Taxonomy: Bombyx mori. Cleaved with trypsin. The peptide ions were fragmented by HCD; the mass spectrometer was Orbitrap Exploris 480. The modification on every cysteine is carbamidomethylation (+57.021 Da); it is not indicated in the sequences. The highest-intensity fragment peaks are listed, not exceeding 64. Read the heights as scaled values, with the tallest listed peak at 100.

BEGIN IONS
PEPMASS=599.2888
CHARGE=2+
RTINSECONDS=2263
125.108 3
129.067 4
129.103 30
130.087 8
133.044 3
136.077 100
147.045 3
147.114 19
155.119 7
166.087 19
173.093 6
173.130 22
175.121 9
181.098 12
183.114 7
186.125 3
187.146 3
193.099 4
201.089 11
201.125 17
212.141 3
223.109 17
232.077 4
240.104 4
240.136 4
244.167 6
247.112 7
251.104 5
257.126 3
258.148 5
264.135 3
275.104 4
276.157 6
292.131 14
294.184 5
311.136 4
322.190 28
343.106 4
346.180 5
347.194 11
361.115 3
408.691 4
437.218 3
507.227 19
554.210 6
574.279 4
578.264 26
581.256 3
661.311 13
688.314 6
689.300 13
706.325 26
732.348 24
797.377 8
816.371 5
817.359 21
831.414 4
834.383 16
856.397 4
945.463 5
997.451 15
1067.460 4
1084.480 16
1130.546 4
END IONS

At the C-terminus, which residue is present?
K = lysine.

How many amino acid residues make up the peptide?
It contains 10 residues.

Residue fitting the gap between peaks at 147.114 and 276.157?
The gap equals 129.043 and corresponds to glutamate (E), which has a residue mass of 129.043.

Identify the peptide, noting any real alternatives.
LSYQQACAEK
Confidence in the match: 90%
Lower-ranked matches: n/a

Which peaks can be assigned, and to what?
129.10 y(1)-H2O; 130.09 y(1)-NH3; 133.04 immonium C(cam); 136.08 immonium Y; 147.11 y(1); 173.09 internal AE-CO; 173.13 a(2); 183.11 b(2)-H2O; 201.09 internal AE; 201.13 b(2); 223.11 internal SY-CO; 232.08 internal AC; 251.10 internal SY; 257.13 internal QQ; 258.15 y(2)-H2O; 264.14 internal YQ-CO; 276.16 y(2); 292.13 internal YQ; 346.18 b(3)-H2O; 347.19 y(3); 408.69 y(7)-H2O++; 507.23 y(4); 578.26 y(5); 688.31 y(6)-H2O; 689.30 y(6)-NH3; 706.33 y(6); 816.37 y(7)-H2O; 817.36 y(7)-NH3; 834.38 y(7); 997.45 y(8); 1067.46 y(9)-NH3; 1084.48 y(9)
Likely co-fragmented peptide: VM[+15.9949]KQYGQNVASHDFR, 3+, precursor 599.29. Ions: 175.12 y(1); 247.11 b(2); 322.19 y(2); 437.22 y(3); 574.28 y(4); 661.31 y(5); 732.35 y(6); 831.41 y(7); 945.46 y(8); 1130.55 y(10)